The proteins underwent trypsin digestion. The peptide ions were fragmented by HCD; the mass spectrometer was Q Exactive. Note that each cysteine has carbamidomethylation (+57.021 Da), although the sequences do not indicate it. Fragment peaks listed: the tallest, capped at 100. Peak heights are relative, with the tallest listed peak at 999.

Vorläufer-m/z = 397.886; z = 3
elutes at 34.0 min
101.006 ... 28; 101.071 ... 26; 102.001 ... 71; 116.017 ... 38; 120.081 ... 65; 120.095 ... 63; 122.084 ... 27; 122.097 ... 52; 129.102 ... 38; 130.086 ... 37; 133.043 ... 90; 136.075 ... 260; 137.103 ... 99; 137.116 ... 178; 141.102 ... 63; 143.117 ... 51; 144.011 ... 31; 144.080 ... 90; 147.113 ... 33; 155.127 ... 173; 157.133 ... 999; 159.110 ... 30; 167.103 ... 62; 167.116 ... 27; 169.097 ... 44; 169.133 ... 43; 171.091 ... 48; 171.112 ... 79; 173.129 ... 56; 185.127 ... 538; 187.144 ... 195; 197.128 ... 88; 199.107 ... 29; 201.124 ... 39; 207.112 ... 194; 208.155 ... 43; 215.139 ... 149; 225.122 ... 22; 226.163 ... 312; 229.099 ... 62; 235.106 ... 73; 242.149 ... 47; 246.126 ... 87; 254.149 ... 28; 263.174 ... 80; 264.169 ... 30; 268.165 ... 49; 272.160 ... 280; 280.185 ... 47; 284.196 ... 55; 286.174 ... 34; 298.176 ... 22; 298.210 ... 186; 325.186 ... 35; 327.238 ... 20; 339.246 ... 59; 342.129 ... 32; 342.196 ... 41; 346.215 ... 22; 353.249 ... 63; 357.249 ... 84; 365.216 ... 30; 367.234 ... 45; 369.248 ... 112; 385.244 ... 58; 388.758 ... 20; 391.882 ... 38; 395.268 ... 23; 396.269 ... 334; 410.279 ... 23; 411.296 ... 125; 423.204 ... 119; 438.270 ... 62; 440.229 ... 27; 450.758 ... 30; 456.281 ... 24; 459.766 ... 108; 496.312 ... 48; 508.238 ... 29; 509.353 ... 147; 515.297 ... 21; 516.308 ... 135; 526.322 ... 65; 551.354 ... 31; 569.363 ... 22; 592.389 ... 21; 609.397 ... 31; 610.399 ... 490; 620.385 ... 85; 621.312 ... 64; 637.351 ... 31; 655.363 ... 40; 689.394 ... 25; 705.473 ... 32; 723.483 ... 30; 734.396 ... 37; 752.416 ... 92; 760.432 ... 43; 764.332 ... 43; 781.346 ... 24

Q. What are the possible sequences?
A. CLR(+10)PEDILR(+10)
Confidence: 99%
Runners-up: none close

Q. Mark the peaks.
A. 133.043 a1+, 167.116 y1-H2O+, 185.127 y1+, 246.126 a2+, 298.210 y2+, 342.129 int PED, 391.882 parent-H2O+++, 411.296 y3+, 423.204 b3-NH3+, 440.229 b3+, 450.758 y7-H2O++, 459.766 y7++, 508.238 int R(+10)PED, 516.308 y8++, 526.322 y4+, 637.351 y5-H2O+, 655.363 y5+, 734.396 y6-H2O+, 752.416 y6+, 764.332 b6-NH3+, 781.346 b6+